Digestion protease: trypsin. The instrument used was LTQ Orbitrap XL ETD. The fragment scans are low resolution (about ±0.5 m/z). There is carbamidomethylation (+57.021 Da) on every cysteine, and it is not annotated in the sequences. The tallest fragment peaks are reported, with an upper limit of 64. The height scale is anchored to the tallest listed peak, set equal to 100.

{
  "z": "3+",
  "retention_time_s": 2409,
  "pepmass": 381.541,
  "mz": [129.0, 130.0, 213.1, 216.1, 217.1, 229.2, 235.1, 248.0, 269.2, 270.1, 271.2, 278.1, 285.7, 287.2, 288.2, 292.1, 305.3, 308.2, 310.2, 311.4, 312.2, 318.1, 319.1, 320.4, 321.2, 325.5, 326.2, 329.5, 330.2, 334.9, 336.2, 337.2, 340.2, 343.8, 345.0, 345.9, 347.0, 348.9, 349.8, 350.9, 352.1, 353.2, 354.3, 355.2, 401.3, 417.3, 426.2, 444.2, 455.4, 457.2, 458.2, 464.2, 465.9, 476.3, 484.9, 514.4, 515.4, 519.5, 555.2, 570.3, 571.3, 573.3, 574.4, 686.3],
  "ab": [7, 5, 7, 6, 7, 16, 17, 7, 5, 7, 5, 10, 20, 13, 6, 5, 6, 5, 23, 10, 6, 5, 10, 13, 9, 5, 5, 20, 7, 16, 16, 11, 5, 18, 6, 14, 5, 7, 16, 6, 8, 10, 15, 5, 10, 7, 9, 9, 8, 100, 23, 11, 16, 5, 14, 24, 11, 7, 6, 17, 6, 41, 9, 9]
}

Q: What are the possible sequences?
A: SKVEELFYK
Match confidence: confident

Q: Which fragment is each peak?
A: 457.2 -> y3 | 573.3 -> b5 | 458.2 -> y3 isotope | 310.2 -> y2 | 285.7 -> y4²⁺ | 343.8 -> b6²⁺ | 570.3 -> y4 | 334.9 -> b6-H2O²⁺ | 229.2 -> y3²⁺ | 287.2 -> b5²⁺ or a3 | 464.2 -> y7²⁺ | 444.2 -> b4 | 574.4 -> b5 isotope | 686.3 -> b6 | 417.3 -> b7²⁺ | 129.0 -> y1-H2O | 571.3 -> y4 isotope | 216.1 -> b2 | 292.1 -> y2-H2O

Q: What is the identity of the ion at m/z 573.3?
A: m/z: 573.3 | Ion: b5 | Description: the first 5 residues (SKVEE), charge 1+

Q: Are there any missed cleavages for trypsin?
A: After K2; 1 in total.

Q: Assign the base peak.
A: m/z 457.2 corresponds to y3, i.e. the last 3 residues (FYK), charge 1+.

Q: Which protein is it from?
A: C2H2-type domain-containing protein (TCDM_03018, V5BKE4), residues 249 to 257.